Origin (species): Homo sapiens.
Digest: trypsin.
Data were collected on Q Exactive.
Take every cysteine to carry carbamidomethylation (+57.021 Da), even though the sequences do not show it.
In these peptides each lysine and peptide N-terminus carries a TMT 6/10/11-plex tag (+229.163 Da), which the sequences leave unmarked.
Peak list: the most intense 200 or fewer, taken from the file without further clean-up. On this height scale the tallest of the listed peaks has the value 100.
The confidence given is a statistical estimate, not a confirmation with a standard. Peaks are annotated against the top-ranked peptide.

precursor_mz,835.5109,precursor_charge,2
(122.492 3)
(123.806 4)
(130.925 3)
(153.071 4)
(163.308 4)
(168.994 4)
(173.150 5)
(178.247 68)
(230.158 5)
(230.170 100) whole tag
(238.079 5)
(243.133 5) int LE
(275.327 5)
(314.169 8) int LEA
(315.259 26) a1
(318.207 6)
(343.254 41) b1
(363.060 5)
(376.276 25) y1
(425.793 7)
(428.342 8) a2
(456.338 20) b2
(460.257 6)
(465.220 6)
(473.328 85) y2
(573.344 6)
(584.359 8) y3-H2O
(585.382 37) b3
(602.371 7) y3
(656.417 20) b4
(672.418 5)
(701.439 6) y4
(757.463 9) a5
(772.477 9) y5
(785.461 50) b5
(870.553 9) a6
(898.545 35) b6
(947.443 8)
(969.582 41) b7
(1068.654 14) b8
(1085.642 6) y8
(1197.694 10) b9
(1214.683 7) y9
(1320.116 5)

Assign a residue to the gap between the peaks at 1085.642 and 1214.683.
It works out to 129.041, which fits glutamate (E) (residue mass 129.043).

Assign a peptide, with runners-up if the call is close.
ILEAELAVEPK
Estimated probability: 0.99

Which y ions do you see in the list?
y1, y2, y3, y4, y5, y8 and y9.

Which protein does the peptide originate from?
Retinoic acid receptor RXR-gamma (RXRG, P48443), residues 239 to 249 (shared; other genes: 1).

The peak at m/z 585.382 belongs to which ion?
The identity of the m/z 585.382 peak is b3: the first 3 residues (ILE), charge 1+.

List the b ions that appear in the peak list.
b1, b2, b3, b4, b5, b6, b7, b8 and b9.